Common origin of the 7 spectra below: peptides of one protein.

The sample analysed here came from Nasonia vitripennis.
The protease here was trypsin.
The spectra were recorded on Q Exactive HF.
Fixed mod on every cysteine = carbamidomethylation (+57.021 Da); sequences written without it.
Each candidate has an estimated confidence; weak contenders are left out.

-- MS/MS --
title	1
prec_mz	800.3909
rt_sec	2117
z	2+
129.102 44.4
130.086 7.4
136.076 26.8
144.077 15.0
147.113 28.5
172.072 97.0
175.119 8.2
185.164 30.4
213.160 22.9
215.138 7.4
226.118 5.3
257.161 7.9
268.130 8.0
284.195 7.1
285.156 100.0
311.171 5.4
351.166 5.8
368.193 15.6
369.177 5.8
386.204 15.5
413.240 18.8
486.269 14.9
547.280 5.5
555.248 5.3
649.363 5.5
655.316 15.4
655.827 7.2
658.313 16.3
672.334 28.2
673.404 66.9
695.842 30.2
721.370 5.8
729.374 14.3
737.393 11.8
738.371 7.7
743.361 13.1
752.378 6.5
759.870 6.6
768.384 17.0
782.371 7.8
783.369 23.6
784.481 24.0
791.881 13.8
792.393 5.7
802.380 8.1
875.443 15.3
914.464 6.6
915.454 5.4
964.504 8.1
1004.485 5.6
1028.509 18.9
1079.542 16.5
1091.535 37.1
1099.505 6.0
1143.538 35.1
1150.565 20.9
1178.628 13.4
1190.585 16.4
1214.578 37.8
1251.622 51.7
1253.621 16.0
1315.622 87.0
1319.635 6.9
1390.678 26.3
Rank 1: NGITADNIESM(ox)YKK [confident]
Peak labels: y1-18 (129.102); y1-17 (130.086); immonium Y (136.076); a2 (144.077); y1 (147.113); b2 (172.072); int IT (215.138); a3 (257.161); b3-17 (268.130); b3 (285.156); b4-18 (368.193); b4-17 (369.177); b4 (386.204); y5-17 (655.316); y11(2+) (658.313); y5 (672.334); y13(2+) (743.361); precursor-64(2+) (768.384); b8-17 (782.371); y6-18 (783.369); precursor-17(2+) (791.881); y7 (914.464); y8-64 (964.504); y8 (1028.509); y9-64 (1079.542); y9 (1143.538); y10 (1214.578); y11-64 (1251.622); y11 (1315.622)

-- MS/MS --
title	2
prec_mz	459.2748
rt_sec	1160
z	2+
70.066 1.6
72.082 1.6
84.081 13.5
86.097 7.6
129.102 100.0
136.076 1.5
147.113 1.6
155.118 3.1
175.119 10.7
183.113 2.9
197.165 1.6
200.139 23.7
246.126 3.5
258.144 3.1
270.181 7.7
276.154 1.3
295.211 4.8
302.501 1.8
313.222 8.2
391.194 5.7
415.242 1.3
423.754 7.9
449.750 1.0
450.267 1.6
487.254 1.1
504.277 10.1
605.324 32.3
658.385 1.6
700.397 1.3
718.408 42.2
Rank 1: AKLTLSER [confident]
Peak labels: immonium K-17 (84.081); immonium L/I (86.097); y1 (175.119); b2-17 (183.113); b2 (200.139); b3-18 (295.211); b3 (313.222); y3 (391.194); y7-17(2+) (415.242); y7(2+) (423.754); precursor-18(2+) (450.267); y4-17 (487.254); y4 (504.277); y5 (605.324); y6-18 (700.397); y6 (718.408)

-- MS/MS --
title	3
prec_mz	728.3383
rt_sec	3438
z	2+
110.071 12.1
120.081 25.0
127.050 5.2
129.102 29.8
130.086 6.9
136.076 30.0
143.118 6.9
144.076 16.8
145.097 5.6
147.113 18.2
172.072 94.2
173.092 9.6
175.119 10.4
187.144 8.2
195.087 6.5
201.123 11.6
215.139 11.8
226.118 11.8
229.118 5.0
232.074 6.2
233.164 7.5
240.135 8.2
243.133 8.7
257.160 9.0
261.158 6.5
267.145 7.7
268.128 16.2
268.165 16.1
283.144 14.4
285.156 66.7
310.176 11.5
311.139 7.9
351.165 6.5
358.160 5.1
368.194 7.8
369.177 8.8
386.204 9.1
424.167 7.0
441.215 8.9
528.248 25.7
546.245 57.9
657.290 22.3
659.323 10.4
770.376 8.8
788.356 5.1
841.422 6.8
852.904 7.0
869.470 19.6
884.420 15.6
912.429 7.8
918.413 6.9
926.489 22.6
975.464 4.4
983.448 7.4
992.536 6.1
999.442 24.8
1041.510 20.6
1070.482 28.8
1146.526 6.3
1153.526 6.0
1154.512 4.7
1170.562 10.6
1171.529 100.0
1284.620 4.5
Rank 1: NGITADNIESMYK [probable]
Peak labels: y1-18 (129.102); y1-17 (130.086); immonium Y (136.076); a2 (144.076); int TA-28 (145.097); y1 (147.113); b2 (172.072); int TA (173.092); int IT-28 (187.144); int IT (215.139); int IE (243.133); a3 (257.160); b3-18 (267.145); b3-17 (268.128); b3 (285.156); y2 (310.176); b4-18 (368.194); b4-17 (369.177); b4 (386.204); y3 (441.215); y4 (528.248); y5 (657.290); y6 (770.376); y7 (884.420); y8 (999.442); y9 (1070.482); y10-18 (1153.526); y10-17 (1154.512); y10 (1171.529); y11 (1284.620)

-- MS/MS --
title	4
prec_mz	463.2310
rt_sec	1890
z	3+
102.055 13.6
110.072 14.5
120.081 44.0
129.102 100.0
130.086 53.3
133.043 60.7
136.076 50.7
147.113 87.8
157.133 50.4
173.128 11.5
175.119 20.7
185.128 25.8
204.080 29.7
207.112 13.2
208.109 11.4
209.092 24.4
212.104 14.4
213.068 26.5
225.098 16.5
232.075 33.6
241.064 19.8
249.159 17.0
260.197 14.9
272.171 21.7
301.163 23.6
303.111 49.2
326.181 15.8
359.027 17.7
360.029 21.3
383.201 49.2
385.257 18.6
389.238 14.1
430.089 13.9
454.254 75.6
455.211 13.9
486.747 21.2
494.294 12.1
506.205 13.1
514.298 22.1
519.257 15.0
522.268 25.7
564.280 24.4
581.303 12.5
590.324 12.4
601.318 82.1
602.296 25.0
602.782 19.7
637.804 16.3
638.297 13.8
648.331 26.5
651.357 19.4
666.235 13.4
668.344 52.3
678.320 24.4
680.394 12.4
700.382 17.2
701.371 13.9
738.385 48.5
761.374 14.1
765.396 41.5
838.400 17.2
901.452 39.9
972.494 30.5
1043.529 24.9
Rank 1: IACAAYSHELPR [confident]
Peak labels: immonium E (102.055); immonium H (110.072); immonium C(cam) (133.043); immonium Y (136.076); a2 (157.133); y1 (175.119); b2 (185.128); y2 (272.171); int ACA (303.111); y5(2+) (326.181); y3 (385.257); y8(2+) (486.747); y4 (514.298); y9(2+) (522.268); y11(2+) (637.804); y5 (651.357); y6 (738.385); y7 (901.452); y8 (972.494); y9 (1043.529)

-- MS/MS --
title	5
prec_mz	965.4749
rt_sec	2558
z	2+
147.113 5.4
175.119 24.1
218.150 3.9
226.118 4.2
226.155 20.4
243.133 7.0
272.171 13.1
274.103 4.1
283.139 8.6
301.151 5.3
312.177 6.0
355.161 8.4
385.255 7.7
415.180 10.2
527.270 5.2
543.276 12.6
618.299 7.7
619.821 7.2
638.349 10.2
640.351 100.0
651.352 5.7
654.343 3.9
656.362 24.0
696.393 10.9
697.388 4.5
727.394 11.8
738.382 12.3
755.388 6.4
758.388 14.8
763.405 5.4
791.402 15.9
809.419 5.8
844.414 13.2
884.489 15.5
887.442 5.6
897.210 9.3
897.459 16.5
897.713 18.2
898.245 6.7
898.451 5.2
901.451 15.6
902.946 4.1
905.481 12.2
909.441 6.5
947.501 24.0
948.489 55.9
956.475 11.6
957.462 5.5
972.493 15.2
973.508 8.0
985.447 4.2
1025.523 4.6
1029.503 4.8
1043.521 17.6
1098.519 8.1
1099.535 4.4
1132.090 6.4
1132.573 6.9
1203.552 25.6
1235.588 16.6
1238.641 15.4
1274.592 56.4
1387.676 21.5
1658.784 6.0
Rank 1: IEGDKIACAAYSHELPR [confident]
Peak labels: y1 (175.119); b2 (243.133); y2 (272.171); int GDK (301.151); y3 (385.255); b4 (415.180); b5 (543.276); b6-18 (638.349); y5 (651.352); b6 (656.362); b7 (727.394); y6 (738.382); y13(2+) (758.388); y15(2+) (844.414); y7 (901.451); precursor-18(2+) (956.475); y8 (972.493); y9-18 (1025.523); b10 (1029.503); y9 (1043.521); y10 (1203.552); y11 (1274.592); y12 (1387.676); b15 (1658.784)

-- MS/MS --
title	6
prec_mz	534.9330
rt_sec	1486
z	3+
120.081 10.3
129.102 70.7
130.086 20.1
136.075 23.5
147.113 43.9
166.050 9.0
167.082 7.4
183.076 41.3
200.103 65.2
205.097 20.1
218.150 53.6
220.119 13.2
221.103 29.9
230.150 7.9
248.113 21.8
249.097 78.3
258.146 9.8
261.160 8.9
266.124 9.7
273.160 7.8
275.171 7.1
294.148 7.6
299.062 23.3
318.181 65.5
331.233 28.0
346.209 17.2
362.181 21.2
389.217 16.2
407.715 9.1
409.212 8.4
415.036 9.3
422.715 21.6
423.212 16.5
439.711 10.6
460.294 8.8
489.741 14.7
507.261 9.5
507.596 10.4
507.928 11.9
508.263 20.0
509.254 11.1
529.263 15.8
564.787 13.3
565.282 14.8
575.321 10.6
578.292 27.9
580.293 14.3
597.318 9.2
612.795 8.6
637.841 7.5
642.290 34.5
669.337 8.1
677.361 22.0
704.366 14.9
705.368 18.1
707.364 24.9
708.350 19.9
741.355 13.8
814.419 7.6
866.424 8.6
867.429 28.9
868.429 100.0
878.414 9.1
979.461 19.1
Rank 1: QHIFAQHVANYM(ox)K [confident]
Peak labels: immonium F (120.081); y1-18 (129.102); y1-17 (130.086); immonium Y (136.075); y1 (147.113); y2-64 (230.150); b2-18 (248.113); b2-17 (249.097); b2 (266.124); y2 (294.148); b3-17 (362.181); y7-64(2+) (407.715); b7-18(2+) (422.715); b7-17(2+) (423.212); y7(2+) (439.711); b4-18 (508.263); b4-17 (509.254); precursor-17(3+) (529.263); b10-18(2+) (564.787); b10-17(2+) (565.282); y5-64 (578.292); b5-17 (580.293); b5 (597.318); y10(2+) (612.795); y5 (642.290); y11(2+) (669.337); y6-64 (677.361); b6-18 (707.364); b6-17 (708.350); y6 (741.355); y7-64 (814.419); y7 (878.414)

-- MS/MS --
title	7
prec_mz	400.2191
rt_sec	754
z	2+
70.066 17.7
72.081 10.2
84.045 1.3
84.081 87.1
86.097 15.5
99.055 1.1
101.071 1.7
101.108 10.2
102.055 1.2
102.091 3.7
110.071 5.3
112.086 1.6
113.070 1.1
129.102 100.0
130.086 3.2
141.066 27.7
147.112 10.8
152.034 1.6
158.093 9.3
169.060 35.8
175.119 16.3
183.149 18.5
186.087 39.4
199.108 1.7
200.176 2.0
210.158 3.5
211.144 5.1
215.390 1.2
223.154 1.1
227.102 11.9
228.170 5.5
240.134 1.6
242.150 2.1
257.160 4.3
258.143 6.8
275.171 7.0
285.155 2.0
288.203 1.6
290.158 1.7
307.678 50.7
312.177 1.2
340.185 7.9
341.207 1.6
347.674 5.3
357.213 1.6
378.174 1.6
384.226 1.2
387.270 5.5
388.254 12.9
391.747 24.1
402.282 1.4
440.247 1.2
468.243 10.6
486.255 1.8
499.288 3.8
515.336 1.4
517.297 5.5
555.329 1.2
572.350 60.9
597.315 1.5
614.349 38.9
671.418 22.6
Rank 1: ANPELQK [confident]
Peak labels: immonium P (70.066); immonium E-18 (84.045); immonium K-17 (84.081); immonium L/I (86.097); immonium Q (101.071); immonium K (101.108); immonium E (102.055); y1-18 (129.102); y1-17 (130.086); y1 (147.112); a2 (158.093); b2-17 (169.060); b2 (186.087); y2-18 (257.160); y2-17 (258.143); y2 (275.171); y5(2+) (307.678); int PEL (340.185); y3 (388.254); int PELQ (468.243); y4-18 (499.288); y4 (517.297); y5 (614.349)

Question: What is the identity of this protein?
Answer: Large ribosomal subunit protein uL18 (A0A7M7GB40).

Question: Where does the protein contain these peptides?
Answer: IEGDKIACAAYSHELPR (69-85), IACAAYSHELPR (74-85), QHIFAQHVANYMK (197-209), NGITADNIESMYK (229-241), NGITADNIESMYKK (229-242), ANPELQK (249-255), AKLTLSER (270-277).

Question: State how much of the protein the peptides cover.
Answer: Of 297 residues, they cover 59 (20%).